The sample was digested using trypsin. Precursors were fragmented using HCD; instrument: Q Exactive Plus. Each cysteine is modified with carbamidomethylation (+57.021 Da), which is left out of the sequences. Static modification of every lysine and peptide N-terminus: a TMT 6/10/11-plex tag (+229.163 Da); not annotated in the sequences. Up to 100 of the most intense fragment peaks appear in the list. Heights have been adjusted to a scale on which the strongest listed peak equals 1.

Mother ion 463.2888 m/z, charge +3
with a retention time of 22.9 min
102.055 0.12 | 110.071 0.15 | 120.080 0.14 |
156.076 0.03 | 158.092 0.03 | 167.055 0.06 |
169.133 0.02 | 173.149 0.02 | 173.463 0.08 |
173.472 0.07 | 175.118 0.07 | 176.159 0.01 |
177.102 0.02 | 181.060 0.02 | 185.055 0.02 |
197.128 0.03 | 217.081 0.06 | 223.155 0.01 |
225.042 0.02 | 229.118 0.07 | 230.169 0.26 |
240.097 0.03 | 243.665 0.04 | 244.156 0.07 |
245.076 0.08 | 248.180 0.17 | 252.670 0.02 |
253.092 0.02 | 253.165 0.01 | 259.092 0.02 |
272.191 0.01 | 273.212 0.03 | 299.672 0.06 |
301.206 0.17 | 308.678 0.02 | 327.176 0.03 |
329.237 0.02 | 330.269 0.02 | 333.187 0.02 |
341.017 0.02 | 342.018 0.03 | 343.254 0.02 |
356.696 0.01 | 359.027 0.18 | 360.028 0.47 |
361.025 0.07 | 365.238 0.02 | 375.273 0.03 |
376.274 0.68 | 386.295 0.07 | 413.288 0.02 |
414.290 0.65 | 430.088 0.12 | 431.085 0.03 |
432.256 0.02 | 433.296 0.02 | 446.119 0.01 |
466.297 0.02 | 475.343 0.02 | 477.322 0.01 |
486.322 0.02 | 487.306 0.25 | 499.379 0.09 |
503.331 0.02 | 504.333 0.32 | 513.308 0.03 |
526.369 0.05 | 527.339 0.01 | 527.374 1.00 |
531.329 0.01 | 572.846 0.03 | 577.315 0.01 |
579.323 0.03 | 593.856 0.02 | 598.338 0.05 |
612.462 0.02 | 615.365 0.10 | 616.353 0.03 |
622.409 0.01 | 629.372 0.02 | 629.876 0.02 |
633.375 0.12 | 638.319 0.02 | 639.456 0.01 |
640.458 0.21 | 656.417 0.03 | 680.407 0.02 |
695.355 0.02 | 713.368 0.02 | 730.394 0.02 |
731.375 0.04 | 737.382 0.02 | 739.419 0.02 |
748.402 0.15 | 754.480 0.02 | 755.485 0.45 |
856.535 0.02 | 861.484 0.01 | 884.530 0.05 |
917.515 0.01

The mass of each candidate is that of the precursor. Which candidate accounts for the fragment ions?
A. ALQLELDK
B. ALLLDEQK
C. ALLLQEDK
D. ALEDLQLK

ALLLDEQK, listed as B. Tally of matched b and y ions: 3 for A, 12 for B, 7 for C and 3 for D.

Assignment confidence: 99%
Peak annotations:
* 376.274 = y1
* 504.333 = y2
* 252.670 = y2^2+
* 633.375 = y3
* 748.402 = y4
* 861.484 = y5
* 301.206 = b1
* 414.290 = b2
* 527.374 = b3
* 640.458 = b4
* 755.485 = b5
* 884.530 = b6
* 486.322 = y2-H2O
* 487.306 = y2-NH3
* 244.156 = y2-NH3^2+
* 615.365 = y3-H2O
* 616.353 = y3-NH3
* 308.678 = y3-NH3^2+
* 730.394 = y4-H2O
* 731.375 = y4-NH3
* 273.212 = a1
* 386.295 = a2
* 499.379 = a3
* 612.462 = a4
* 856.535 = a6
* 217.081 = internal DE-CO
* 229.118 = internal LD
* 245.076 = internal DE
* 102.055 = imm(E)
* 230.169 = intact tag